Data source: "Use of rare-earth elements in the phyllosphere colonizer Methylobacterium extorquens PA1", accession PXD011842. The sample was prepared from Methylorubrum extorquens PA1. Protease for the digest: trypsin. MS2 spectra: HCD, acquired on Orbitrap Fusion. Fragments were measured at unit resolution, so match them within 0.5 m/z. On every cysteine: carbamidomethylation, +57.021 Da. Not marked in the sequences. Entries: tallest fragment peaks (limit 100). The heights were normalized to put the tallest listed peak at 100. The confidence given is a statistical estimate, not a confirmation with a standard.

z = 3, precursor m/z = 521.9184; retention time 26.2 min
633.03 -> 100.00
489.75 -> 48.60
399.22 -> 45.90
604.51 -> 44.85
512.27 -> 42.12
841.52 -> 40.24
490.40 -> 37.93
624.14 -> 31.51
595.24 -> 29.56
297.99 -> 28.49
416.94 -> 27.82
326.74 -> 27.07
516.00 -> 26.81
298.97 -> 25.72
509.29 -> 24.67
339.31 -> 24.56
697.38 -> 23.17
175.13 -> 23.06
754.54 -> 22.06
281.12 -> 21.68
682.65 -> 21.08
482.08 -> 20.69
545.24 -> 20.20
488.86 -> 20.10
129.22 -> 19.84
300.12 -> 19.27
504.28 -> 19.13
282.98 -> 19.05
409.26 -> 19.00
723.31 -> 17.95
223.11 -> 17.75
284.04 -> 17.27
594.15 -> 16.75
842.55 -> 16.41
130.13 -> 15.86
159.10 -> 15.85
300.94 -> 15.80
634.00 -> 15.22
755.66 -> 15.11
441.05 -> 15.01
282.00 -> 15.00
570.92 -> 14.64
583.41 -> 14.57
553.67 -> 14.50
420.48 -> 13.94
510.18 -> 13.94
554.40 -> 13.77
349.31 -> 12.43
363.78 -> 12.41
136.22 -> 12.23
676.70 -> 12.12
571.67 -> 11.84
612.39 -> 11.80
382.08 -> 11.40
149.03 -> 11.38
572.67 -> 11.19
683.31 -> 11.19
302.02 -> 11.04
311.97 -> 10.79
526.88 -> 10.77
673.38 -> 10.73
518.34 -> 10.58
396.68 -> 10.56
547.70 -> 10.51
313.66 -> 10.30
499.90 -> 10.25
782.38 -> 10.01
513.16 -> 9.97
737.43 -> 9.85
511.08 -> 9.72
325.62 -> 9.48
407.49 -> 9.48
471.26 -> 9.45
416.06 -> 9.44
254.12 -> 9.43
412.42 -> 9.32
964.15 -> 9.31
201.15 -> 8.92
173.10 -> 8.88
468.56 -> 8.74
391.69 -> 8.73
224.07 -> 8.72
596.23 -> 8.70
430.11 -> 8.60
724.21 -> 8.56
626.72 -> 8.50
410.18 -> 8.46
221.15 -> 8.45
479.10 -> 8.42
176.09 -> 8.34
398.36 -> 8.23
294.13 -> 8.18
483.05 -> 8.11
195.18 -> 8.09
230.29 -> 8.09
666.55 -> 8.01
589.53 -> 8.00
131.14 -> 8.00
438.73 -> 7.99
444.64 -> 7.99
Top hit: HGVDWQSGNALSHR - confident
Modifications: none
Mass error: -0.3 ppm
Matched intensity: 21%
Backbone bonds with an ion: 9 of 13
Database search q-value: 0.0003
Order taken from the database: H1-G2, S7-G8, N9-A10, S12-H13
Annotation:
175.13	y1
399.22	y3
512.27	y4
697.38	y6
841.52	y8
195.18	b2
294.13	b3
409.26	b4
595.24	b5
723.31	b6
526.88	b10 2+
583.41	y5 or b11 2+
159.10	immonium W
513.16	y4 13C
596.23	b5 13C
724.21	b6 13C
842.55	y8 13C